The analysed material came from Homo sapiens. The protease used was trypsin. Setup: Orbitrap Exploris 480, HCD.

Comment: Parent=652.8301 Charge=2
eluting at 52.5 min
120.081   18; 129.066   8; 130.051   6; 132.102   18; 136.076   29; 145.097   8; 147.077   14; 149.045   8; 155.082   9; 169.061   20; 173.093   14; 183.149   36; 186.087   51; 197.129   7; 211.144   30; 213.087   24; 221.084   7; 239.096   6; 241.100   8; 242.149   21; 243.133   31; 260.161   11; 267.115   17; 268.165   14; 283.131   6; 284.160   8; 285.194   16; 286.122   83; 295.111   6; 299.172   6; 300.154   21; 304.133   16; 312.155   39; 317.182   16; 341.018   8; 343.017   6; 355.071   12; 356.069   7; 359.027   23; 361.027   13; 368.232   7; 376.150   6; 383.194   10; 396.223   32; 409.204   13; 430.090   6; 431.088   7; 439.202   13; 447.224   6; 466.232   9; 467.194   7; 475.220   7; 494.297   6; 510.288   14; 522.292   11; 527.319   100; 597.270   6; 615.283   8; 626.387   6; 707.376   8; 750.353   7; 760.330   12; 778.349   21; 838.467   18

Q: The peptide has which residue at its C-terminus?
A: It is leucine or isoleucine (L/I).

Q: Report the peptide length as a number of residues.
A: 12 residues long.

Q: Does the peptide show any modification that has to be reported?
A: No, nothing to report.

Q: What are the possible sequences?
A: ATMYPDVPIGQL
Conf.: confident

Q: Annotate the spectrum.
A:
* 527.319 = y5
* 286.122 = b3-H2O
* 186.087 = int GQ
* 312.155 = int PDV
* 183.149 = int PI-CO
* 396.223 = int PIGQ
* 243.133 = y2-NH3
* 211.144 = int PI
* 136.076 = imm(Y)
* 213.087 = int PD
* 300.154 = y3-NH3
* 242.149 = y2-H2O
* 778.349 = b7
* 132.102 = y1
* 838.467 = y8
* 267.115 = int MY-CO
* 304.133 = b3
* 317.182 = y3
* 268.165 = int PIG
* 510.288 = y5-NH3
* 173.093 = b2
* 439.202 = a4
* 760.330 = b7-H2O
* 522.292 = int PDVPI
* 260.161 = y2
* 155.082 = b2-H2O
* 145.097 = a2
* 467.194 = b4
* 750.353 = a7
* 475.220 = int YPDV
* 197.129 = int VP
* 295.111 = int MY
* 299.172 = y3-H2O
* 626.387 = y6
* 376.150 = int YPD